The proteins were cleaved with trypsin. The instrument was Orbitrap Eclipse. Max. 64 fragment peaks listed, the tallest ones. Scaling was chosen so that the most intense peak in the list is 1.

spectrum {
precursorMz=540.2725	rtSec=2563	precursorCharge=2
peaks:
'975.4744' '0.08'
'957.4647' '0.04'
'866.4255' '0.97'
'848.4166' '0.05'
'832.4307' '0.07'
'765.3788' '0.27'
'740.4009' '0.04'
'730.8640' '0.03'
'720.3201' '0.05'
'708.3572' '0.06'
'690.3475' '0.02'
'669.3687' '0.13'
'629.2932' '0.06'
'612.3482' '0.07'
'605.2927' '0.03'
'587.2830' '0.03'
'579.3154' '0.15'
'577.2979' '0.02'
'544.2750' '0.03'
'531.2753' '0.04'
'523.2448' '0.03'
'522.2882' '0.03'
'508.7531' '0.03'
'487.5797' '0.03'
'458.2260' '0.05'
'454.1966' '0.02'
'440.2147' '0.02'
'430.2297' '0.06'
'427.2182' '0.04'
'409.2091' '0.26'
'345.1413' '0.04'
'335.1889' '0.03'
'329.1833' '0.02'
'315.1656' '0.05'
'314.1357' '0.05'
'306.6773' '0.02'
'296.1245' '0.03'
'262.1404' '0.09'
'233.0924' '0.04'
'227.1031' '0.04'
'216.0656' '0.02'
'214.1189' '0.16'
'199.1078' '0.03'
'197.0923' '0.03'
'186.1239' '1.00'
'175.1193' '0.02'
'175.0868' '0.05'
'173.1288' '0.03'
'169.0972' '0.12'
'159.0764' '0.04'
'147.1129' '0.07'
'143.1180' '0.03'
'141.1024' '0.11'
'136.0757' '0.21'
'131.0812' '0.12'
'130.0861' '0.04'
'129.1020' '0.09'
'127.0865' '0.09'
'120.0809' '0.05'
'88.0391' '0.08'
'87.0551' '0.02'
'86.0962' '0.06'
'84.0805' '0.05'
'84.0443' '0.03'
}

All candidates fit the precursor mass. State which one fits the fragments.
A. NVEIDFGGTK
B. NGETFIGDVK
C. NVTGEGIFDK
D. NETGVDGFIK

Answer: C

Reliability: very high
Identified fragments: 84.04 imm E-H2O, 84.08 imm K-NH3, 86.10 imm L/I, 87.06 a1, 88.04 imm D, 120.08 imm F, 129.10 y1-H2O, 130.09 y1-NH3, 131.08 int. TG-CO, 147.11 y1, 159.08 int. TG, 186.12 a2, 197.09 b2-NH3, 214.12 b2, 262.14 y2, 315.17 b3, 345.14 int. TGEG, 409.21 y3, 522.29 y4, 579.32 y5, 690.35 y6-H2O, 708.36 y6, 765.38 y7, 848.42 y8-H2O, 866.43 y8